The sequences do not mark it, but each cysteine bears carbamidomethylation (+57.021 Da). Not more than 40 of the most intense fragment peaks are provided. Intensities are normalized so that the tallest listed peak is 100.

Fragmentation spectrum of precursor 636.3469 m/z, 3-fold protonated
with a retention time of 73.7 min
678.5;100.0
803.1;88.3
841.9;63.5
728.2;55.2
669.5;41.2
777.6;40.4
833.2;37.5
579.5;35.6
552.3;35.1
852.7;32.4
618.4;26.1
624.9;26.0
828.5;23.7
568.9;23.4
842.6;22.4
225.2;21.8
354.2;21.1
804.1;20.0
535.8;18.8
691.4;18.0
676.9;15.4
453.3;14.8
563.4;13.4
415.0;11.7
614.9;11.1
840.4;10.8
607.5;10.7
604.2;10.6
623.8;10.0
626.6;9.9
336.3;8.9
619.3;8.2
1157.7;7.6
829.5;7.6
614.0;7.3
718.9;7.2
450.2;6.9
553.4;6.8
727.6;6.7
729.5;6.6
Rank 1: SHEVVPTPLIHQISGMR[Label:13C(6)]
Confidence: fairly confident
PTMs: a heavy SILAC label on R17; Formula: C77[13C]6H137N25O24S; Error: -0.1 ppm; Explained intensity: 54%; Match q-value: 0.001; Protein's organism: Saccharomyces cerevisiae; Residues the ladder does not order: P6-T7, P8-R17
Labelled peaks:
225.2,b2
336.3,b3-18
354.2,b3
453.3,b4
552.3,b5
553.4,b5 M+1
579.5,y10(2+)
607.5,y16(3+)
669.5,y12-18(2+) or b12(2+)
678.5,y12(2+)
718.9,y13-18(2+)
728.2,y13(2+)
777.6,y14(2+)
833.2,y15-18(2+)
841.9,y15(2+)
1157.7,y10

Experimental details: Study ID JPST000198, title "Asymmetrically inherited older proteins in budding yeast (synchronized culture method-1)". Origin (species): Saccharomyces cerevisiae. The proteins had been digested by trypsin. The mass spectrometer used for acquisition was LTQ Orbitrap. Low-resolution MS/MS; allow 0.5 m/z on fragment masses.